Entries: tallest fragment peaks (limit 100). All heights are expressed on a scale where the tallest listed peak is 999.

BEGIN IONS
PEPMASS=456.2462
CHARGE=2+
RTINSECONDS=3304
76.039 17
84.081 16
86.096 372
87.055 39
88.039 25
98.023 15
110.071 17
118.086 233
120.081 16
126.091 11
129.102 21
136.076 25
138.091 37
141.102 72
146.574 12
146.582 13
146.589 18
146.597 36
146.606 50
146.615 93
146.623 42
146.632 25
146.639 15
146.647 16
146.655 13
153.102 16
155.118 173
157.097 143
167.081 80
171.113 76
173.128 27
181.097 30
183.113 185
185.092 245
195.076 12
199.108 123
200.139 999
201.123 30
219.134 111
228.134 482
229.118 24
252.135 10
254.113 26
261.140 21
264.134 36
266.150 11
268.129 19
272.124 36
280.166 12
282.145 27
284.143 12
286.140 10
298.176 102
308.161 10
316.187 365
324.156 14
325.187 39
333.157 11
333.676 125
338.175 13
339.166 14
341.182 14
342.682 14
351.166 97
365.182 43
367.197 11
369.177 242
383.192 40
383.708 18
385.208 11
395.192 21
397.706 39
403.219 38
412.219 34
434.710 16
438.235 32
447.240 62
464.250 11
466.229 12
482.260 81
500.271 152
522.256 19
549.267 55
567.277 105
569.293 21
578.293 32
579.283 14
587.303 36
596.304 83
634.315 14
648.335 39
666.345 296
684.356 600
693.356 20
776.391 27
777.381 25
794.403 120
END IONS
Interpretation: NLPSPSPTV
Match probability: 99%
Elemental formula: C40H66N10O14 | Precursor mass error: +2.0 ppm | Matched intensity: 77% | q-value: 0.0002 | Protein: Histone-lysine N-methyltransferase ASH1L (ASH1L, Q9NR48) | Observed mass: 910.478 Da
Ions assigned: y1 at 118.086, y2 at 219.134, y3 at 316.187, y4 at 403.219, y5 at 500.271, y6 at 587.303, y7 at 684.356, b2 at 228.134, b3 at 325.187, b4 at 412.219, b6 at 596.304, b7 at 693.356, b8 at 794.403, y2-18 at 201.123, y3-18 at 298.176, y4-18 at 385.208, y5-18 at 482.260, y6-18 at 569.293, y7-18 at 666.345, b3-17 at 308.161, b4-17 at 395.192, b6-18 at 578.293, b8-18 at 776.391, b8-17 at 777.381, a1 at 87.055, a2 at 200.139, prec-18^2 at 447.240, internal-PS-28 at 157.097, internal-PS-18 at 167.081, internal-PT-28 at 171.113, internal-PT-18 at 181.097, internal-PS at 185.092, internal-PT at 199.108, internal-SPS-18 at 254.113, internal-PSP-18 at 264.134, internal-SPT-18 at 268.129, internal-SPS at 272.124, internal-PSP at 282.145, internal-SPT at 286.140, internal-PSPS at 369.177, internal-PSPT at 383.192, internal-PSPSP at 466.229, internal-PSPSPT at 567.277, imm. L/I at 86.096

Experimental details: The material is from Homo sapiens. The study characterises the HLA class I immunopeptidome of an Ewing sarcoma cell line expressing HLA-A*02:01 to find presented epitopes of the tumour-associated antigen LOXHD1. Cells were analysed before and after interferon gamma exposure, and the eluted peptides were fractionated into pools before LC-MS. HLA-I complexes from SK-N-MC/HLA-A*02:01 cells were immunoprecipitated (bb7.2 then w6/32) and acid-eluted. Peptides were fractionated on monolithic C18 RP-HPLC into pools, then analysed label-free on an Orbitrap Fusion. Protease: none. Measured on Orbitrap Fusion (HCD).